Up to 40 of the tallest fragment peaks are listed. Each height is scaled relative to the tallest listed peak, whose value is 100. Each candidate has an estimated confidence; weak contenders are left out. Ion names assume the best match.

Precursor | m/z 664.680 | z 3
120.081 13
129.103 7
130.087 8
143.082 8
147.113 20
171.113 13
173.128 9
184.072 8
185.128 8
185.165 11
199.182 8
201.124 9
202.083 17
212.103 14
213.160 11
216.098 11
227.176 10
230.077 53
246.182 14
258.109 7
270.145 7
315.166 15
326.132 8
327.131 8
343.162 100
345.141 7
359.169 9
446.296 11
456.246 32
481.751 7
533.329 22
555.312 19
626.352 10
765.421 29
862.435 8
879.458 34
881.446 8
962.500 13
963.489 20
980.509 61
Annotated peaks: y(1) (147.11) | y(2) (246.18) | y(4) (446.30) | y(5) (533.33) | y(7) (765.42) | y(8) (879.46) | y(9) (980.51) | b(2) (230.08) | b(3) (343.16) | b(4) (456.25) | b(5) (555.31) | b(6) (626.35) | y(1)-H2O (129.10) | y(1)-NH3 (130.09) | y(8)-NH3 (862.44) | y(9)-H2O (962.50) | y(9)-NH3 (963.49) | y(9)-H2O++ (481.75) | b(3)-NH3 (326.13) | a(2) (202.08) | a(3) (315.17) | int. AA (143.08) | int. VA (171.11) | int. SI-CO (173.13) | int. LV-CO (185.17) | int. LL-CO (199.18) | int. SI (201.12) | int. LV (213.16) | int. TN (216.10) | int. LL (227.18) | int. AAD (258.11) | int. AADS (345.14)
Candidate: NDLLVAADSITNTMSSLVK - 99%
Molecular formula: C84H146N22O31S | Matched intensity: 89% | Order taken from the database: N1-D2, A7-I10, T13-M14, S16-L17

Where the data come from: The sample derives from Homo sapiens. Experimental condition: material: prostate tissue, FFPE radical prostatectomy; method: Super-SILAC spike-in standard, Q Exactive; extract: whole cell protein extract, FASP digest, SAX fractionation. The peptides come from proteins digested with trypsin. Fragmented by HCD.